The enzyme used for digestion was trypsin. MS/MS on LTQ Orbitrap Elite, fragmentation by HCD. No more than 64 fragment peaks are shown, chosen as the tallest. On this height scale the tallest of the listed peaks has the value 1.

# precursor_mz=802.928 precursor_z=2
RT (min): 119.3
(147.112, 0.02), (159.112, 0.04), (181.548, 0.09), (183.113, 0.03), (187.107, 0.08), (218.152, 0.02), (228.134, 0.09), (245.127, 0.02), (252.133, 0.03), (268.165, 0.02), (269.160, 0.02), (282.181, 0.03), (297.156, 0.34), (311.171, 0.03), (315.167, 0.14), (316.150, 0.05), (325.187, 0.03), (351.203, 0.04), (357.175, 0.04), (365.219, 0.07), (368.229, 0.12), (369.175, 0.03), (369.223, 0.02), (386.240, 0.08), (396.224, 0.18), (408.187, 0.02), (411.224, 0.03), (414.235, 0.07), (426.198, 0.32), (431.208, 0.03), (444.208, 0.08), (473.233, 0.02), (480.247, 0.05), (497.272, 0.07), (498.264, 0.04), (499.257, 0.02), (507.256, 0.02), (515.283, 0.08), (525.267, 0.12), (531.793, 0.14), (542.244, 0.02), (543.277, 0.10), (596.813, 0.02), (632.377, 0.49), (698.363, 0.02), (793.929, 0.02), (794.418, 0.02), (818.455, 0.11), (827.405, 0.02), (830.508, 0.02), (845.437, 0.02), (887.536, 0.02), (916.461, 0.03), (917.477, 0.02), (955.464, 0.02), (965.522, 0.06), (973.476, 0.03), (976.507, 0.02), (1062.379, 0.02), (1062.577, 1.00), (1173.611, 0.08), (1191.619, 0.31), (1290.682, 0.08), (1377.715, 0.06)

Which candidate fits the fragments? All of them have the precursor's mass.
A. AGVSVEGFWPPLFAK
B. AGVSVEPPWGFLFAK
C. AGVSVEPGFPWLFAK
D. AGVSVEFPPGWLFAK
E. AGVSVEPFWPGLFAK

Option E. Totals of matched b and y ions: 12 for A, 13 for B, 13 for C, 13 for D and 16 for E.

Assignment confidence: confident, 99%
Assignments:
1062.58 y9
632.38 y6
297.16 b4-H2O
1191.62 y10
396.22 b5-H2O
315.17 b4
531.79 y9++
525.27 b6-H2O
818.46 y7
543.28 b6
228.13 b3
515.28 a6
386.24 a5
1173.61 y10-H2O
187.11 int VS
1290.68 y11
365.22 y3
414.24 b5
1377.72 y12
965.52 y8
316.15 int SVE
159.11 int VS-CO
973.48 b9
431.21 int PFW
218.15 y2
793.93 precursor-H2O++
955.46 b9-H2O
794.42 precursor-NH3++
698.36 int PFWPGL
147.11 y1
245.13 int PF
268.17 int PGL